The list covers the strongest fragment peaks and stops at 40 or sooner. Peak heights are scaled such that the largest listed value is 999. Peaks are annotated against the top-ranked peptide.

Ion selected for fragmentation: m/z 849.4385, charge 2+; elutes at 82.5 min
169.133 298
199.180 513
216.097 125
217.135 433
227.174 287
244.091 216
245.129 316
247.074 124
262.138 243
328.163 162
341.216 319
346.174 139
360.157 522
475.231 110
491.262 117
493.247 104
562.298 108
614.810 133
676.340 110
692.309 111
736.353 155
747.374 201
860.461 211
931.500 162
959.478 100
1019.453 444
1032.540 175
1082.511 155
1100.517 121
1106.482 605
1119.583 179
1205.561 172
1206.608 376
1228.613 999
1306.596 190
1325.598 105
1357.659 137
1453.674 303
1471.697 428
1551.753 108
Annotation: -
Call: no reliable match

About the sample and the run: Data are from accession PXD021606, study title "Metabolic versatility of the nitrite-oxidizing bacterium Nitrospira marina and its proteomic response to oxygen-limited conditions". The sample comes from Nitrospira marina Nb-295. Sample details: strain: Nb-295; material: cells. Proteins were cut into peptides with trypsin. MS/MS acquired on Q Exactive.